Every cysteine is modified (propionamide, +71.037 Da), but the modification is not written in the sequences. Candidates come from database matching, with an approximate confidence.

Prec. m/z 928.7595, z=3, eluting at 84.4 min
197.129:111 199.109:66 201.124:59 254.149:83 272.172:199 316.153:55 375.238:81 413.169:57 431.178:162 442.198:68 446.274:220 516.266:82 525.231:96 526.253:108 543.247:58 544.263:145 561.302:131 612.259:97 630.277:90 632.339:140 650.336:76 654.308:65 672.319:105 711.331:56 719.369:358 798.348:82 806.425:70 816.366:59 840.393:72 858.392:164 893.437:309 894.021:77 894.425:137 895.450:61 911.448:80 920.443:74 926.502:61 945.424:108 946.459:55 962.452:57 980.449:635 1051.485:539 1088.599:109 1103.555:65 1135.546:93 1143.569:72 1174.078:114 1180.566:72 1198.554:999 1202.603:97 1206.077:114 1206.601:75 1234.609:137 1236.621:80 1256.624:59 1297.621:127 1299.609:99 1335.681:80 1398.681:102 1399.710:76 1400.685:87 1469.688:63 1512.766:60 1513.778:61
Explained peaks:
  375.24 y3 +SIR
  446.27 y4 +A
  561.30 y5 +D
  632.34 y6 +A
  719.37 y7 +S
  980.45 y9 +SC
  1051.49 y10 +A
  526.25 y10^2+
  1198.55 y11 +F
  1297.62 y12 +V
  1398.68 y13 +T
  920.44 y17^2+
  1299.61 y23^2+
  316.15 b3 +SVE
  431.18 b4 +D
  544.26 b5 +L
  672.32 b6 +Q
  858.39 b7 +W
  945.42 b8 +S
  962.45 y9-H2O
  413.17 b4-H2O
  654.31 b6-H2O
  840.39 b7-H2O
  516.27 a5
  199.11 int. PT
  201.12 int. TV
  442.20 int. PTEN
What it could be:
1) SVEDLQWSPTENTVFASCSADASIR (prob. 0.90)
Theoretical neutral mass: 2783.2708 Da
Precursor error: -5.1 ppm
Share of listed intensity explained: 59%
Bonds covered: 17 of 24
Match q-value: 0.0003
Protein: Glutamate-rich WD repeat-containing protein 1 (GRWD1, Q9BQ67)
Position in protein: 263-287
Organism: Homo sapiens
Stretches of unproven order: S1-V2, P9-N12, S17-C18, S23-R25

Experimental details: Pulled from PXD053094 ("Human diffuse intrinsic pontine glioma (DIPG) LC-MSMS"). Species: Homo sapiens. The sample: material: anti-Flag immunoprecipitate from whole-cell lysate; extract: Flag affinity pull-down, SDS-PAGE gel bands. The proteins underwent trypsin digestion. Fragmentation by HCD; spectra measured on Q Exactive HF.